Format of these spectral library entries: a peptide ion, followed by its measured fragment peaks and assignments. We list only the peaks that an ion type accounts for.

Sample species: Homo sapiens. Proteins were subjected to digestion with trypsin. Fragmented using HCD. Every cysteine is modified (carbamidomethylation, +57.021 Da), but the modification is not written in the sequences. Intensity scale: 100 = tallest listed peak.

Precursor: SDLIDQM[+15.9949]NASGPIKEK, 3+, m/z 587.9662
129.103	21	y1-H2O
147.114	7	y1
175.073	22	a2
199.182	19	int LI-CO
203.068	34	b2
227.177	4	int LI
244.096	9	int DQ
276.156	10	y2
316.153	45	b3
404.254	7	y3
545.791	5	y10^2
600.814	7	y11-H2O^2
601.308	24	y11-NH3^2
609.816	9	y11^2
610.321	11	y11^2 iso1
614.392	8	y5
635.331	29	y12-CH4SO^2
658.818	8	y12-NH3^2
667.331	100	y12^2
671.417	12	y6
691.874	20	y13-CH4SO^2
715.367	7	y13-NH3^2
723.875	67	y13^2
758.445	29	y7
780.417	30	y14^2
829.480	11	y8
943.534	11	y9
Probability: 0.99

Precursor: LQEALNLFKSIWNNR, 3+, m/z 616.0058
120.081	40	Imm-F
159.092	6	Imm-W
175.119	8	y1
200.141	4	int LN-CO
201.088	5	int EA
225.124	21	b2-NH3
228.135	9	int LN
242.151	36	b2
276.170	7	int FK
371.192	6	b3
403.206	6	y3
428.217	6	int EALN
459.248	6	y7^2
589.281	39	y4
646.348	28	y10^2
702.368	23	y5
702.892	28	y11^2
738.409	33	y12^2
789.402	56	y6
793.918	19	y13-H2O^2
802.935	100	y13^2
858.447	46	y14-NH3^2
866.960	21	y14^2
917.503	38	y7
1064.569	40	y8
Probability: 0.99

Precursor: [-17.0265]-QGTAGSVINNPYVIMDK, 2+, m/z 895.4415
129.103	7	y1-H2O
145.062	6	int GS
147.113	12	y1
228.135	9	int IN
262.140	39	y2
270.109	11	b3
313.152	16	a4
341.145	48	b4
360.194	6	int PYV
370.172	7	a5
380.154	32	b5-H2O
393.181	76	y3
398.168	79	b5
467.188	100	b6-H2O
485.198	31	b6
506.265	79	y4
538.264	32	y9-H2O^2
566.258	75	b7-H2O
584.273	12	b7
605.335	14	y5
697.360	9	b8
865.442	49	y7
925.453	15	b10
979.490	33	y8
1093.536	72	y9
1206.620	98	y10
1305.697	29	y11
Probability: 0.99

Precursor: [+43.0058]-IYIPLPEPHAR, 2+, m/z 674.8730
129.102	16	a1
136.076	51	Imm-Y
157.097	22	b1
175.119	4	y1
183.149	10	int IP-CO
199.108	2	int PE-CO
211.144	5	int IP
227.103	3	int PE
235.119	2	int PH
246.155	1	y2
249.160	5	int YI-CO
277.155	4	int YI
320.161	44	b2
353.685	8	y6^2
433.245	3	b3
437.238	1	int PLPE
463.241	6	y4-NH3
480.268	25	y4
532.254	1	int PEPHA
689.336	5	y6-NH3
706.363	27	y6
819.448	4	y7
899.477	5	y8-NH3
916.500	100	y8
1029.591	3	y9
1192.644	2	y10
Probability: 0.99

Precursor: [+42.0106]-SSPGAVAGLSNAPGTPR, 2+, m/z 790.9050
155.082	5	int PG
175.119	6	y1
226.119	35	int PGA
272.171	33	y2
325.186	13	int PGAV
353.147	9	b4-H2O
371.155	37	b4
396.226	10	int PGAVA
424.183	9	b5-H2O
442.196	43	b5
523.251	8	b6-H2O
527.293	85	y5
541.259	14	b6
598.330	23	y6
612.301	8	b7
669.320	14	b8
682.870	38	y15^2
712.379	8	y7
764.396	7	b9-H2O
782.372	13	y8-NH3
799.408	64	y8
912.494	13	y9
969.512	100	y10
1040.545	100	y11
1139.631	23	y12
1140.626	27	y12 iso1
Probability: 0.99

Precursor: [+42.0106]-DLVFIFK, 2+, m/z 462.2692
120.083	25	Imm-F
129.104	21	y1-H2O
130.052	9	a1
130.088	12	y1-NH3
147.115	28	y1
158.047	9	b1
185.168	32	int LV-CO
213.163	12	int LV
219.153	9	int VF-CO
233.168	24	int FI-CO
243.138	3	a2
247.148	24	int VF
253.122	1	b2-H2O
261.163	24	int FI
271.132	37	b2
276.175	12	y2-H2O
294.185	100	y2
342.208	4	a3
352.193	1	b3-H2O
360.233	23	int LVF
370.203	13	b3
407.271	22	y3
473.318	1	int LVFI
499.262	1	b4-H2O
507.307	2	int VFIF
517.273	2	b4
554.342	90	y4
653.411	57	y5
766.498	10	y6
Probability: 0.99